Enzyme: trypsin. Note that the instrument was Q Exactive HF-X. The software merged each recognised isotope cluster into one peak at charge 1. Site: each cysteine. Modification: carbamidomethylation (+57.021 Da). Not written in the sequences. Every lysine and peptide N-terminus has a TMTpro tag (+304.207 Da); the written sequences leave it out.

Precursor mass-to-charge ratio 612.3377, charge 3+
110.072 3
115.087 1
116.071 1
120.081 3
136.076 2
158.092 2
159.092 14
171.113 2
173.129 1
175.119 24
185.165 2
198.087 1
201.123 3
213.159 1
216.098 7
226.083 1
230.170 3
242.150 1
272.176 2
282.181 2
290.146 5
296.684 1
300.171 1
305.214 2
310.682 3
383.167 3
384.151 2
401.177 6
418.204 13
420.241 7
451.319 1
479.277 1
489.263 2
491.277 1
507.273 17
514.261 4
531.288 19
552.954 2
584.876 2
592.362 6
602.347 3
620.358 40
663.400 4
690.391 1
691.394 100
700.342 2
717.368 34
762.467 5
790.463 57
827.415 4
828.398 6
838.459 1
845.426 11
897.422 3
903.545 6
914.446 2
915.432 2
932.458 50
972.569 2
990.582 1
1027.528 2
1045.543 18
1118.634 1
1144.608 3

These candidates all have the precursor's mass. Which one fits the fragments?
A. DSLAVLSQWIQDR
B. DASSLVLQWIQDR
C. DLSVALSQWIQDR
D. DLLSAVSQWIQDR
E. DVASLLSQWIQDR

A, i.e. DSLAVLSQWIQDR.

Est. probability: 99%
Ions assigned:
158.092 → y1-NH3
159.092 → immonium W
171.113 → internal AV
173.129 → internal SL-CO
175.119 → y1
185.165 → internal VL-CO
198.087 → internal SQ-H2O
201.123 → internal SL
213.159 → internal VL
216.098 → internal SQ
242.150 → internal IQ
272.176 → internal WI-CO
290.146 → y2
300.171 → internal WI
305.214 → cleaved tag
401.177 → y3-NH3
418.204 → y3
420.241 → b1
479.277 → a2
489.263 → b2-H2O
507.273 → b2
514.261 → y4-NH3
531.288 → y4
592.362 → a3
602.347 → b3-H2O
620.358 → b3
663.400 → a4
691.394 → b4
700.342 → y5-NH3
717.368 → y5
762.467 → a5
790.463 → b5
827.415 → y6-H2O
828.398 → y6-NH3
845.426 → y6
903.545 → b6
914.446 → y7-H2O
915.432 → y7-NH3
932.458 → y7
972.569 → b7-H2O
990.582 → b7
1027.528 → y8-H2O
1045.543 → y8
1118.634 → b8
1144.608 → y9